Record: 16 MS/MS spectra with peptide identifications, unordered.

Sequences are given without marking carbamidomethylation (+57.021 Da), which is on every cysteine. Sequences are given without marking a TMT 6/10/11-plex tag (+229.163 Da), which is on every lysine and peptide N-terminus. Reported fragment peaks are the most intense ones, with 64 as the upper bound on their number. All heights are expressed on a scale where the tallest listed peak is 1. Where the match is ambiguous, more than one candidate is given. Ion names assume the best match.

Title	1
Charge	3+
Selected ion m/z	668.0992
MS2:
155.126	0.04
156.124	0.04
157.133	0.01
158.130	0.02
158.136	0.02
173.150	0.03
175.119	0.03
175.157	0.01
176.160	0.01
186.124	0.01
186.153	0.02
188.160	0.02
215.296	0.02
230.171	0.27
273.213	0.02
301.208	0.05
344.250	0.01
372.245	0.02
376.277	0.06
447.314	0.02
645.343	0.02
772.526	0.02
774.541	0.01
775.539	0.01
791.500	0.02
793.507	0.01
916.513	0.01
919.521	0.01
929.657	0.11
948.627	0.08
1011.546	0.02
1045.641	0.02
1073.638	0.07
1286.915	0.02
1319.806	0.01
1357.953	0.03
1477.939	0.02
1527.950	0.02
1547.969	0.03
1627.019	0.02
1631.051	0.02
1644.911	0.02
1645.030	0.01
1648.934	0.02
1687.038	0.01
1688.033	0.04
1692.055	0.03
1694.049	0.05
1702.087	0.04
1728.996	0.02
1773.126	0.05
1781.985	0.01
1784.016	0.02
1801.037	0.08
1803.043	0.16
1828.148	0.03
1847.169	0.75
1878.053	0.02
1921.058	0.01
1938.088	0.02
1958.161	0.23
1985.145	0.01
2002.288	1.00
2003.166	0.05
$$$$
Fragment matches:
- 2002.288: parent
- 230.171: cleaved tag
- 929.657: y4
- 1073.638: b7
- 376.277: y1
- 301.208: b1
- 1702.087: y10
- 1357.953: y6
- 1631.051: y9
- 1045.641: a7
- 645.343: b5
- 273.213: a1
- 1527.950: b9
- 372.245: b2
- 1627.019: b10
- 1286.915: y5
- 344.250: a2
Peptide call: AASGEAKPKVK [90%]
Intensity explained: 45%

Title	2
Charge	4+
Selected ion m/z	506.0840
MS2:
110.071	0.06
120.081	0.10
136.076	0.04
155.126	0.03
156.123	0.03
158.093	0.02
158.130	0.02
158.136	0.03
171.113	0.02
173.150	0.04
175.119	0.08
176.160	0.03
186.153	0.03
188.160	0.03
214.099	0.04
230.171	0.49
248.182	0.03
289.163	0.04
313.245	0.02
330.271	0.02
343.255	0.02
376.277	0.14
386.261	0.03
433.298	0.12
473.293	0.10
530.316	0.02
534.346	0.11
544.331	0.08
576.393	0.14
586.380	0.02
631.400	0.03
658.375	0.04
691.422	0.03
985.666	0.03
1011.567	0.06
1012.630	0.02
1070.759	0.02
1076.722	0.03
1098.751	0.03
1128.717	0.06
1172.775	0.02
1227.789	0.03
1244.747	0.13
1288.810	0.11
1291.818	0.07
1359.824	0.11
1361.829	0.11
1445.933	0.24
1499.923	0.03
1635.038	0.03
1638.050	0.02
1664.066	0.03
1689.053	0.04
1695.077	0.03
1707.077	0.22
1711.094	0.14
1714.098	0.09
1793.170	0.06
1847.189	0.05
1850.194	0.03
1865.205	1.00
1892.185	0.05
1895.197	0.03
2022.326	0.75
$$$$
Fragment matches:
- 230.171: cleaved tag
- 1445.933: b7
- 576.393: y3
- 376.277: y1
- 691.422: y4
Peptide call: SSLKKVDSLK [90%]
Intensity explained: 18%

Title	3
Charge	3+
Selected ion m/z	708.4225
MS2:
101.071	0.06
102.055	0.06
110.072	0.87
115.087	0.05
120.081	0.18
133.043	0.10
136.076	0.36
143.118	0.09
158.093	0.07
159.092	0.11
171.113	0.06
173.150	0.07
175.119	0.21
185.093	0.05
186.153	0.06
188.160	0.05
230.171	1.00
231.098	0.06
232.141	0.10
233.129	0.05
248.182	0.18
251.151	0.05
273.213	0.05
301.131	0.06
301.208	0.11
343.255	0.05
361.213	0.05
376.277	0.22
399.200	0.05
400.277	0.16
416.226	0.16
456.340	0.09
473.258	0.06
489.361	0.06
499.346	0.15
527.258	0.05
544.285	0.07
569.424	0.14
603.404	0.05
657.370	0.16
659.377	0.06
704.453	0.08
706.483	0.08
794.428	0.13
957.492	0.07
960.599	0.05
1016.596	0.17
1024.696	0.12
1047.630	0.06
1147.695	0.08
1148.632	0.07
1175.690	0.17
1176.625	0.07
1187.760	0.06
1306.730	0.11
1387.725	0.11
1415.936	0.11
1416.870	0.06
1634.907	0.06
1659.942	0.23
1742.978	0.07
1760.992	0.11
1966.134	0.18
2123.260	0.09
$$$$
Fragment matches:
- 230.171: cleaved tag
- 376.277: y1
- 1175.690: b6
- 1306.730: b7
- 2123.260: parent
- 704.453: y4
- 1147.695: a6
- 101.071: Imm-Q
- 1634.907: b10
- 489.361: y2
- 1047.630: b5
- 102.055: Imm-E
- 960.599: b4
- 603.404: y3
- 361.213: b1
Peptide call: MLKESQMLTNLK [90%]
Intensity explained: 27%

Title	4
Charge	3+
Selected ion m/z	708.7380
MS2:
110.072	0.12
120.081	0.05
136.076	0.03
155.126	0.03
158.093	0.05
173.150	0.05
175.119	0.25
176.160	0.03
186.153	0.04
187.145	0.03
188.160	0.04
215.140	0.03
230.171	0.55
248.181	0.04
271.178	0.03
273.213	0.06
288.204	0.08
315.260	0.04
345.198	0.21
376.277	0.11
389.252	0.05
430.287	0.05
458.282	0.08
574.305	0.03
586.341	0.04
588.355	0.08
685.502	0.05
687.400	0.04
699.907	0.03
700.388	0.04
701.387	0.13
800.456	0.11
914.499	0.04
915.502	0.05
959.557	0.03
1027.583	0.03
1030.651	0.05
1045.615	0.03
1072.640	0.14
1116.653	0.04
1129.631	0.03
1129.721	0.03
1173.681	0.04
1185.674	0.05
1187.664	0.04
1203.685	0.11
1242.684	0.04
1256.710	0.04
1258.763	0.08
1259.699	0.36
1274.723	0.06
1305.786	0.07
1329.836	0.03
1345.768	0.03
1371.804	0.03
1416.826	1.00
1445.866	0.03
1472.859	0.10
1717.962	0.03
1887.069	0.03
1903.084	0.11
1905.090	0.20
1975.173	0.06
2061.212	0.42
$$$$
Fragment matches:
- 230.171: cleaved tag
- 376.277: y1
- 1472.859: b9
- 588.355: y3-64
- 1258.763: b7
- 1030.651: b5
- 315.260: a1
- 1717.962: y11-64
- 1129.721: b6
Peptide call: LCGLKVEVDM[Oxidation]EK [90%]
Intensity explained: 18%

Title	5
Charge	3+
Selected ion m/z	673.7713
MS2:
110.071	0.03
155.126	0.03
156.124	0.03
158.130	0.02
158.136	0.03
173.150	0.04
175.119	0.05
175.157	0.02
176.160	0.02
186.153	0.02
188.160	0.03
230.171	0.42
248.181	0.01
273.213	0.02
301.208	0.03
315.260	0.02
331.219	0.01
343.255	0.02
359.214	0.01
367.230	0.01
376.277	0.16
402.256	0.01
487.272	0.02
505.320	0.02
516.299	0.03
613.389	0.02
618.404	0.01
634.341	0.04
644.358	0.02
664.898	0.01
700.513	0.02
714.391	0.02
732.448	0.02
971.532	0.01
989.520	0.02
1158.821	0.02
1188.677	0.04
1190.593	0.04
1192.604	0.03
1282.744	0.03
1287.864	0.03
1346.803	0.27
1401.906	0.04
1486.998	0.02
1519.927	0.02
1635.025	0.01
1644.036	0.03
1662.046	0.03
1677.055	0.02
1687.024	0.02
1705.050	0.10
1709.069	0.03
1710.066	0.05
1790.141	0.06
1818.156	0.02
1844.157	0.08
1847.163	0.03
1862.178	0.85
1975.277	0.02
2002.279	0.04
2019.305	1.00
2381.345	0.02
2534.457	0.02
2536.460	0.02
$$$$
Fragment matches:
- 2019.305: parent
- 230.171: cleaved tag
- 376.277: y1
- 1401.906: b6
- 1644.036: b8
- 1287.864: b5
- 505.320: y2
- 1677.055: y8
- 732.448: y4
- 343.255: b1
- 700.513: b2
- 315.260: a1
- 1158.821: b4
- 618.404: y3
Peptide call: LKTKENLEK [90%]
Intensity explained: 43%

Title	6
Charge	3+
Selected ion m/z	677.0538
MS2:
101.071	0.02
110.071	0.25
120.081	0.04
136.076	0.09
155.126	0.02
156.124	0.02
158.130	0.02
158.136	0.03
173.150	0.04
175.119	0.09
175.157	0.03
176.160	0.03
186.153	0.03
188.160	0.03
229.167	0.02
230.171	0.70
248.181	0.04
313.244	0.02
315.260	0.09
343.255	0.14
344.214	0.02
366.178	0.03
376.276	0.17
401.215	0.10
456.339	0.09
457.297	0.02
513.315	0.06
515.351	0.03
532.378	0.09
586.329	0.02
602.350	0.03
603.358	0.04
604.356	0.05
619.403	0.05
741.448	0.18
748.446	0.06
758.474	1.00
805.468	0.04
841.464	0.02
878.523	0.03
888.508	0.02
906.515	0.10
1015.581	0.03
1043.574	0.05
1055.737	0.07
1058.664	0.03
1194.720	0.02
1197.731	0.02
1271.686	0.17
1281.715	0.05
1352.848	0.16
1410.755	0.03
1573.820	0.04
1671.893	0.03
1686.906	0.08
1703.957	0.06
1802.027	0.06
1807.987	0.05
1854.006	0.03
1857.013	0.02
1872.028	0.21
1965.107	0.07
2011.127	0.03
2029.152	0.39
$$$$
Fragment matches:
- 758.474: y4
- 230.171: cleaved tag
- 2029.152: parent
- 110.071: Imm-H
- 741.448: y4-17
- 1271.686: b9
- 376.276: y1
- 343.255: b1
- 906.515: b6
- 315.260: a1
- 456.339: b2
- 136.076: Imm-Y
- 532.378: y2
- 1686.906: y12
- 748.446: b4
- 1043.574: b7
- 619.403: b3
- 1281.715: y9
- 805.468: b5
- 1573.820: y11
- 878.523: a6
- 366.178: internal HLD
- 1015.581: a7
- 1410.755: y10
- 515.351: y2-17
- 888.508: b6-18
Peptide call: ILYEGTHLDPERK [99%]
Intensity explained: 71%

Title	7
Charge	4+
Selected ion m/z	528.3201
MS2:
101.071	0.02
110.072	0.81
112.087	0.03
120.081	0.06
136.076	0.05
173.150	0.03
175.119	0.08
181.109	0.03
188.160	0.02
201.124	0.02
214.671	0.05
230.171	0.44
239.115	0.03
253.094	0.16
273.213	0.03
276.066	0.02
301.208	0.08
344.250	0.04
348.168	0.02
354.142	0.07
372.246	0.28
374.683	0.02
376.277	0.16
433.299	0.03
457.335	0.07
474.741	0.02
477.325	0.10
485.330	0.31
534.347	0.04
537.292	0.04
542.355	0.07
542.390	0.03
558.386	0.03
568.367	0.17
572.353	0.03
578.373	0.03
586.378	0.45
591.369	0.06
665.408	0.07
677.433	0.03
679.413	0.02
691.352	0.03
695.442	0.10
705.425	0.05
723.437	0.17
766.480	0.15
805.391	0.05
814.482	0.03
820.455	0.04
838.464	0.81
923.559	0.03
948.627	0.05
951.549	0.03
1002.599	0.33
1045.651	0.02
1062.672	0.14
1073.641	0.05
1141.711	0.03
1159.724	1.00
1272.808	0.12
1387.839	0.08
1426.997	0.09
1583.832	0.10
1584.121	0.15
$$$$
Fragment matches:
- 1159.724: y6
- 838.464: b6
- 110.072: Imm-H
- 586.378: b4
- 230.171: cleaved tag
- 485.330: b3
- 372.246: b2
- 723.437: b5
- 568.367: b4-18
- 376.277: y1
- 253.094: internal HD
- 1062.672: y5
- 1272.808: y7
- 695.442: a5
- 477.325: y2
- 1387.839: y8
- 301.208: b1
- 457.335: a3
- 354.142: internal THD
- 591.369: y3
- 705.425: b5-18
- 948.627: y4
- 820.455: b6-18
- 344.250: a2
- 239.115: internal TH
- 923.559: a7
- 951.549: b7
- 273.213: a1
- 1141.711: y6-18
- 558.386: a4
- 1045.651: y5-17
Peptide call: AAITHDIPNKNTK [99%]
Intensity explained: 76%

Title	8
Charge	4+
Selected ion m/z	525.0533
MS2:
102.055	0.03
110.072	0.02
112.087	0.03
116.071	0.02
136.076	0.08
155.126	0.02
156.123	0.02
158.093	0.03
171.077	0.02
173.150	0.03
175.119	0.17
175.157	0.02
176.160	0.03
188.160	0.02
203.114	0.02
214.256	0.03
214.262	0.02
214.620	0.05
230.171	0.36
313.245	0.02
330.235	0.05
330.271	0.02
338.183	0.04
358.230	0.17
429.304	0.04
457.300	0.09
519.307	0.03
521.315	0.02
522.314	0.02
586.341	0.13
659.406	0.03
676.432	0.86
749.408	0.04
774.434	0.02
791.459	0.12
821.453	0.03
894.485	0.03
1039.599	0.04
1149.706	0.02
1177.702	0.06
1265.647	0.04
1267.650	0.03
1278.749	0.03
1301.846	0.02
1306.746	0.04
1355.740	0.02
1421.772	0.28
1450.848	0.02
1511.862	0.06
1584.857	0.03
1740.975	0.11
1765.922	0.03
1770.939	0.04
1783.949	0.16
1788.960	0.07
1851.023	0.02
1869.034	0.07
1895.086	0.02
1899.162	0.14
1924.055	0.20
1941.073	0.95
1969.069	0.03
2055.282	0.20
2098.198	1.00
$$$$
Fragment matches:
- 676.432: y4
- 230.171: cleaved tag
- 1421.772: b8
- 358.230: b1
- 175.119: y1
- 586.341: b3
- 791.459: y5
- 457.300: b2
- 136.076: Imm-Y
- 1511.862: y9
- 1177.702: b6
- 330.235: a1
- 749.408: b4
- 1306.746: b7
- 429.304: a2
- 158.093: y1-17
- 102.055: Imm-E
- 659.406: y4-17
- 1278.749: a7
- 112.087: Imm-R-17
- 1149.706: a6
- 774.434: y5-17
Peptide call: QVEYAKEDGSKR [99%]
Intensity explained: 42%

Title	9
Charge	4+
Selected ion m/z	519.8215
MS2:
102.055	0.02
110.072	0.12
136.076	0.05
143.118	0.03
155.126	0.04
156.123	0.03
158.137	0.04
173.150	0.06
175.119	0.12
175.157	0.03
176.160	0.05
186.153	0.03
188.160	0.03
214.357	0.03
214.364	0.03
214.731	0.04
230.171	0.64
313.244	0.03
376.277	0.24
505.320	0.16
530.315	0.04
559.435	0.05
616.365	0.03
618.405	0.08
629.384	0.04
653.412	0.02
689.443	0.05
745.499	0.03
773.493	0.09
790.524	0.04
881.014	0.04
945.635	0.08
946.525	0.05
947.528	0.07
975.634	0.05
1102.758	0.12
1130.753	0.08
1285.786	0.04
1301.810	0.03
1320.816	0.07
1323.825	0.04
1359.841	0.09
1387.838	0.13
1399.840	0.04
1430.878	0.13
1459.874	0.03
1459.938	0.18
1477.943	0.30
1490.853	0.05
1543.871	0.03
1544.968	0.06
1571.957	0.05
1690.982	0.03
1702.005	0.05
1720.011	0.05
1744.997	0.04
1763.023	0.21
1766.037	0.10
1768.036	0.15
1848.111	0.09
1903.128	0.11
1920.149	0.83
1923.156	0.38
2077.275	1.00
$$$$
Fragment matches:
- 230.171: cleaved tag
- 376.277: y1
- 505.320: y2
- 1387.838: b6
- 1102.758: a4
- 1359.841: a6
- 773.493: b3
- 618.405: y3
- 1130.753: b4
- 689.443: y4
- 559.435: a1
- 1571.957: b8
- 946.525: y6
- 1285.786: y7-18
- 745.499: a3
- 102.055: Imm-E
Peptide call: KGEKPCALEK [90%]
Intensity explained: 27%

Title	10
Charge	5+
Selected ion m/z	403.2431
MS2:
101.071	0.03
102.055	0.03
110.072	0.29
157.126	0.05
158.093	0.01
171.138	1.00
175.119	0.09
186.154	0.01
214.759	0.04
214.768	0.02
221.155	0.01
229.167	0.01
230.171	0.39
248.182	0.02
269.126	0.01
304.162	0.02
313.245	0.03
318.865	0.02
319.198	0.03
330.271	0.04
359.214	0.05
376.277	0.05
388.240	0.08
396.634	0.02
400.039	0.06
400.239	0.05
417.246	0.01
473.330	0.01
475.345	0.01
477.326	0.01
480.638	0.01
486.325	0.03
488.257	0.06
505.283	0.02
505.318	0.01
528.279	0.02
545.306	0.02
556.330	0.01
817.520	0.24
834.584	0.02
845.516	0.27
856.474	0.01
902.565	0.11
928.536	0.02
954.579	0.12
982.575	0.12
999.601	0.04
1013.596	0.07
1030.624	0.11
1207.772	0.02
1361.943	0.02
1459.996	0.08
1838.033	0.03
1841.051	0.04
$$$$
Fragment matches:
- 230.171: cleaved tag
- 110.072: Imm-H
- 845.516: b3
- 817.520: a3
- 982.575: b4
- 954.579: a4
- 902.565: y5
- 1030.624: y6
- 175.119: y1
- 1013.596: y6-17
- 488.257: b2
- 359.214: b1
- 101.071: Imm-Q
- 102.055: Imm-E
- 528.279: y4-17
- 304.162: y2
- 545.306: y4
- 417.246: y3
- 158.093: y1-17
Peptide call: EEKHQKQLER [99%]
Intensity explained: 51%

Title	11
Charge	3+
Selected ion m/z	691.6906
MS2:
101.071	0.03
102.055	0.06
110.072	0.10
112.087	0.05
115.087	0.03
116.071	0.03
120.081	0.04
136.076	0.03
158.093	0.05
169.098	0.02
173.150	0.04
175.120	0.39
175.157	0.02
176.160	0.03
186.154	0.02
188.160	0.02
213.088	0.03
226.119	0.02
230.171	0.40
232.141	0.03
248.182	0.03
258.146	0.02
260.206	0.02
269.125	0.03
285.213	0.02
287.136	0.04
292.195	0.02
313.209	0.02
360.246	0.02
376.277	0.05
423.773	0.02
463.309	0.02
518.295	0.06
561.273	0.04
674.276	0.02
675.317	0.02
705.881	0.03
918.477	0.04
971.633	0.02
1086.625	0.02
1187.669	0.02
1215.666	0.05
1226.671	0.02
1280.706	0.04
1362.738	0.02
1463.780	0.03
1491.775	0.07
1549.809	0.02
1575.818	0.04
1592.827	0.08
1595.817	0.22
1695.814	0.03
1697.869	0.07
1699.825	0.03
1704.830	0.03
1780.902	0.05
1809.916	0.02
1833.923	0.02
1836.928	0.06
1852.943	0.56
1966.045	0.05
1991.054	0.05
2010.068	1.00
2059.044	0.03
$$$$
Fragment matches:
- 230.171: cleaved tag
- 175.120: y1
- 1595.817: y11
- 1592.827: b10-64
- 1491.775: b9-64
- 102.055: Imm-E
- 518.295: y4
- 1215.666: b7-64
- 158.093: y1-17
- 112.087: Imm-R-17
- 287.136: y2-17
- 1280.706: y8
- 120.081: Imm-F
- 1086.625: b6-64
- 1362.738: b8-64
Peptide call: M[Oxidation]TGEEKEFETIER [90%]
Intensity explained: 34%

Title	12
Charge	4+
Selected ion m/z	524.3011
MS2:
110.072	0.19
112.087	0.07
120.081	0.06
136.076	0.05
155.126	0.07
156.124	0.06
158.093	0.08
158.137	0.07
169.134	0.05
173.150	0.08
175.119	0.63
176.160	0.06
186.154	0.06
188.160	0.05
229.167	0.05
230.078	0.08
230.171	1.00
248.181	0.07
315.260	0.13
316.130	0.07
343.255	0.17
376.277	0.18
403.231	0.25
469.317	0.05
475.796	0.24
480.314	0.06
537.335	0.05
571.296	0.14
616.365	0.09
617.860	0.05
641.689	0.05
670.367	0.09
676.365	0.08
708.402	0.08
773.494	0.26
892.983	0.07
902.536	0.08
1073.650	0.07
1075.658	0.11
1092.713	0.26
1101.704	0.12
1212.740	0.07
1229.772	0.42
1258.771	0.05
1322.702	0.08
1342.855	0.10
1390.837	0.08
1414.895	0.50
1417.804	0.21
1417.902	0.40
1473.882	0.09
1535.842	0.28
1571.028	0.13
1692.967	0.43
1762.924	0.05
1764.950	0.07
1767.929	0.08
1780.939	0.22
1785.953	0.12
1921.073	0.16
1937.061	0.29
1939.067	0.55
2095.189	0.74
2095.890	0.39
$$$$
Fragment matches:
- 230.171: cleaved tag
- 175.119: y1
- 773.494: b3
- 403.231: y3
- 902.536: b4
- 1390.837: b6
- 158.093: y1-17
- 112.087: Imm-R-17
Peptide call: AKDEMKVSDLDR [90%]
Intensity explained: 22%

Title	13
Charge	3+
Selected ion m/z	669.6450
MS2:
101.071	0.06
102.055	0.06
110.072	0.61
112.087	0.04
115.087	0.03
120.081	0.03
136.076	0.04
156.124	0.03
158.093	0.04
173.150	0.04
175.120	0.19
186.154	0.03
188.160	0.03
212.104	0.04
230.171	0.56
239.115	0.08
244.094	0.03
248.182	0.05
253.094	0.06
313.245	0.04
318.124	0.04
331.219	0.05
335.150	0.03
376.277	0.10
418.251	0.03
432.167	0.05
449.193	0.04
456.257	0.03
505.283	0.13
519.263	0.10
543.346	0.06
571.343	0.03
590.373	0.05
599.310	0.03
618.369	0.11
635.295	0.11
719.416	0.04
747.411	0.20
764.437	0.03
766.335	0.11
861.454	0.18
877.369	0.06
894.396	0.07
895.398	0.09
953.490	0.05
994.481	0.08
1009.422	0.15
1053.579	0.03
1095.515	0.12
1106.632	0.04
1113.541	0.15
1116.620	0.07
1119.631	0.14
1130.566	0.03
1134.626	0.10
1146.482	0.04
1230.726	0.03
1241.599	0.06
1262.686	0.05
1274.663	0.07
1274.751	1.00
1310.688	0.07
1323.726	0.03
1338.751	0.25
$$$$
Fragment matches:
- 110.072: Imm-H
- 230.171: cleaved tag
- 747.411: b5
- 175.120: y1
- 861.454: b6
- 1113.541: b8
- 1009.422: y8
- 505.283: b3
- 766.335: y6
- 635.295: y5
- 618.369: b4
- 894.396: y7
- 877.369: y7-17
- 101.071: Imm-Q
- 102.055: Imm-E
- 1241.599: b9
- 331.219: b1
- 432.167: y3-17
- 590.373: a4
- 719.416: a5
- 318.124: y2-17
- 112.087: Imm-R-17
- 158.093: y1-17
- 449.193: y3
- 1146.482: y9
- 418.251: b2
- 335.150: y2
Peptide call: TSSLENHDQMSVNCR [99%]
Intensity explained: 51%

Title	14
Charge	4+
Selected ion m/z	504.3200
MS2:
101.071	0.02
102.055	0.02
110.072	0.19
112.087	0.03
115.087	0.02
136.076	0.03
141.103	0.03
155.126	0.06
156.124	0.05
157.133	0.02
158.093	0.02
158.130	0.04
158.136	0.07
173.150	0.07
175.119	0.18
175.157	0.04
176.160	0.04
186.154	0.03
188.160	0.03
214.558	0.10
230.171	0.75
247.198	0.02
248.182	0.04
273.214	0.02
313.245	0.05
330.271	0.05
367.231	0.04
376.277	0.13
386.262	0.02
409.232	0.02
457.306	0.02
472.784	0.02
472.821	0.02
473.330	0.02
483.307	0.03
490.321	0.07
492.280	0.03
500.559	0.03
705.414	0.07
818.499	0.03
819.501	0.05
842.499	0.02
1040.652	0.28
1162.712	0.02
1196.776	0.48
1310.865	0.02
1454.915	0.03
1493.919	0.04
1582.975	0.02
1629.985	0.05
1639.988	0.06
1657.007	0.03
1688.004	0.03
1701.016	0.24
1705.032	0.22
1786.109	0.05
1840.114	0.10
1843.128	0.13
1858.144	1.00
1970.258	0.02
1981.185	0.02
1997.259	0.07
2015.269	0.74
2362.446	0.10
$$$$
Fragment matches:
- 230.171: cleaved tag
- 1196.776: b4
- 110.072: Imm-H
- 376.277: y1
- 705.414: y4
- 490.321: y2
- 367.231: b1
- 818.499: y5
- 101.071: Imm-Q
Peptide call: HKKDISQNK [99%]
Intensity explained: 28%

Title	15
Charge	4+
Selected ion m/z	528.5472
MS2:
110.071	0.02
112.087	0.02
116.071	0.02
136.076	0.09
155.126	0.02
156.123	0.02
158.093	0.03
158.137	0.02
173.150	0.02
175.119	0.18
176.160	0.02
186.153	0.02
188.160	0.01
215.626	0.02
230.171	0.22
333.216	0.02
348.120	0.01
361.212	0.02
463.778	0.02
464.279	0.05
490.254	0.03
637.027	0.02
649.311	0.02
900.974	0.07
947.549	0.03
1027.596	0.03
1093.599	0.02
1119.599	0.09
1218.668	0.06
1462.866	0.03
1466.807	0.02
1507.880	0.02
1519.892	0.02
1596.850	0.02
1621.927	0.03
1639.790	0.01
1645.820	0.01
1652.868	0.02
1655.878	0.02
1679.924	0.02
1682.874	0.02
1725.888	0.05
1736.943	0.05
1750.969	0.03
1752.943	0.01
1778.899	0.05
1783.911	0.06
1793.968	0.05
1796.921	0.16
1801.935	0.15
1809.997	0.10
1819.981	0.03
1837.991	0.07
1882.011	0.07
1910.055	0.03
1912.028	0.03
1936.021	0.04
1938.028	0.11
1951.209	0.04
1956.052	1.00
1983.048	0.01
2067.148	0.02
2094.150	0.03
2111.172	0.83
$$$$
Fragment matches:
- 2111.172: parent
- 230.171: cleaved tag
- 175.119: y1
- 1809.997: a11
- 1837.991: b11
- 1736.943: b10
- 1750.969: y12
- 158.093: y1-17
- 490.254: b2
- 1462.866: b7
- 1621.927: y11
- 1819.981: b11-18
- 361.212: b1
- 1679.924: b9
- 649.311: y6
- 112.087: Imm-R-17
- 1519.892: b8
- 333.216: a1
- 1507.880: y10
- 1093.599: y8
Peptide call: MENGKSKGCGTVR [90%]
Intensity explained: 40%

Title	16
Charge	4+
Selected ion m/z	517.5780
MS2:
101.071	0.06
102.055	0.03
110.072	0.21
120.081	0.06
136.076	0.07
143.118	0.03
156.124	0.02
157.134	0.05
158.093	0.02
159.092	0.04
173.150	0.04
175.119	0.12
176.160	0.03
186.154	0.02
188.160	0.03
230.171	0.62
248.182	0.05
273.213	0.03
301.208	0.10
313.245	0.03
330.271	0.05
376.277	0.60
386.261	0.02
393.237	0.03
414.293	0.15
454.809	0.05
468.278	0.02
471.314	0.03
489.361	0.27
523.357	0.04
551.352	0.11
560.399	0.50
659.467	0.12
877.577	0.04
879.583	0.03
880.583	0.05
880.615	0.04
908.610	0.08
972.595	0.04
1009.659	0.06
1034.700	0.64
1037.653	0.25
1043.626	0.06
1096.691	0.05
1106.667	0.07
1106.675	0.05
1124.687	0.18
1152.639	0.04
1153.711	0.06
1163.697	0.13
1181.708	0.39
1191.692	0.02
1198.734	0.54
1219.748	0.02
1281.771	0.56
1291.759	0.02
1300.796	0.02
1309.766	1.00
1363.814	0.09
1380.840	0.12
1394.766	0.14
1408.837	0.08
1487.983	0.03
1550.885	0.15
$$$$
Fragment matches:
- 1309.766: b8
- 230.171: cleaved tag
- 376.277: y1
- 1281.771: a8
- 560.399: y3
- 1181.708: b7
- 489.361: y2
- 1037.653: b5
- 110.072: Imm-H
- 1124.687: b6
- 414.293: b2
- 1163.697: b7-18
- 659.467: y4
- 1380.840: a9
- 551.352: b3
- 301.208: b1
- 1408.837: b9
- 908.610: b4
- 101.071: Imm-Q
- 1153.711: a7
- 1009.659: a5
- 1106.675: b6-18
- 454.809: b4^2
- 1096.691: a6
- 880.615: a4
- 523.357: a3
- 102.055: Imm-E
- 273.213: a1
- 1291.759: b8-18
Peptide call: AIHKESGQVVAIK [99%]
Intensity explained: 68%

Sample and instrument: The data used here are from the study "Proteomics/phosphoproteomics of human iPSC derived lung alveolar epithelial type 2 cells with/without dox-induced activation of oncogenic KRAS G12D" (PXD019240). Sampled organism(s): Homo sapiens. Protease used: trypsin. Data were collected on Q Exactive HF-X. Multiply charged fragments may be listed at their singly charged m/z, since the data were charge-deconvoluted.